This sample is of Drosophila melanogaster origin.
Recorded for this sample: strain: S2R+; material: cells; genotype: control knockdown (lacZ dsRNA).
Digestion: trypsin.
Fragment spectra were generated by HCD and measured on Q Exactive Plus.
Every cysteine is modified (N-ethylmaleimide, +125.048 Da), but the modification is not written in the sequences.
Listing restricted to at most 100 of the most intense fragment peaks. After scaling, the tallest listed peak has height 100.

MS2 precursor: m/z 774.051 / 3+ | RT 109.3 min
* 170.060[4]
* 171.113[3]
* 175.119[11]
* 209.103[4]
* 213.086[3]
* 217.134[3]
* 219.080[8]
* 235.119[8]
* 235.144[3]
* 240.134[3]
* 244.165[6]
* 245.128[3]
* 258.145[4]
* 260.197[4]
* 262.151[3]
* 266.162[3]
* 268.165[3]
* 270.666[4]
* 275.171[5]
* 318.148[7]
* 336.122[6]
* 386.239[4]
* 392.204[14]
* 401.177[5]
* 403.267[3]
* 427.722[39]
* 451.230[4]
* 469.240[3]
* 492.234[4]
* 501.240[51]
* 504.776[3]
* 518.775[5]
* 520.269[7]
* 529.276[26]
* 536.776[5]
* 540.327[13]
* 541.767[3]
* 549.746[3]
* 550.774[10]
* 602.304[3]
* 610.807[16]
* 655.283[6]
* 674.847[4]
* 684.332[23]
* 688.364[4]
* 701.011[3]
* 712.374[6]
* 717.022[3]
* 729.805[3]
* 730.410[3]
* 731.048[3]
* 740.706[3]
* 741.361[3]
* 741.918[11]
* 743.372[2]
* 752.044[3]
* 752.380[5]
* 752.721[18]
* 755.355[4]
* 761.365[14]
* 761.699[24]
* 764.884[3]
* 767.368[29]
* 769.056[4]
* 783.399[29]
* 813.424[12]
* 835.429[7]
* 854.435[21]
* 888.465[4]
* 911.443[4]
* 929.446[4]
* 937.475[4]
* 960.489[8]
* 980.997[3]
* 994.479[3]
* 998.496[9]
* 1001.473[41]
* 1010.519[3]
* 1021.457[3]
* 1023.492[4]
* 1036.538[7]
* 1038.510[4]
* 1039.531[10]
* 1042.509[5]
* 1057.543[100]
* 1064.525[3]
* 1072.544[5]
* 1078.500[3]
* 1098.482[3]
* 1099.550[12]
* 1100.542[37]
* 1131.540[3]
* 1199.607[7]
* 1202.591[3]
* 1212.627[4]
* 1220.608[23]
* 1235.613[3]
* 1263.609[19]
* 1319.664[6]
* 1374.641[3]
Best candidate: RDEPSVVAM(+15.99)VYPFTGDHKQK
Match probability: 0.99
Molecular formula: C102H158N28O32S | Calculated mass: 2319.1318 Da | Bond coverage: 13 of 19 | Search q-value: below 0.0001 | Precursor neutral mass: 2319.131 Da | Order not shown by the fragments: R1-E3, P4-V6, G15-D16, Q19-K20
Ions assigned:
mz,ion
171.113,internal VA
217.134,internal PF-CO
219.080,internal AM(+15.99)
245.128,internal PF
258.145,y2-NH3
262.151,y4-NH3++
266.162,internal HK
270.666,y4++
275.171,y2
318.148,internal VAM(+15.99)
386.239,y3-NH3
392.204,b7++
401.177,b3
403.267,y3
427.722,b8++
492.234,b9-H2O++
501.240,b9++
520.269,y9-H2O++
529.276,y9++
540.327,y4
541.767,b10-H2O++
550.774,b10++
610.807,y10++
655.283,internal PFTGDH
684.332,b6
712.374,y6
752.721,parent-CH4SO+++
783.399,b7
813.424,y7
854.435,b8
937.475,b9-CH4SO
960.489,y8
1001.473,b9
1023.492,b18++
1036.538,b10-CH4SO
1039.531,y9-H2O
1057.543,y9
1072.544,a10
1100.542,b10
1199.607,b11-CH4SO
1202.591,y10-H2O
1220.608,y10
1235.613,a11
1263.609,b11
1319.664,y11
Probable co-eluting peptide: STM(+15.99)ITYFTSNPAAK, charge 2, m/z 774.37; its peaks: b3 336.122, y7 688.364, y8 835.429, y9 998.496, y10 1099.550, y11 1212.627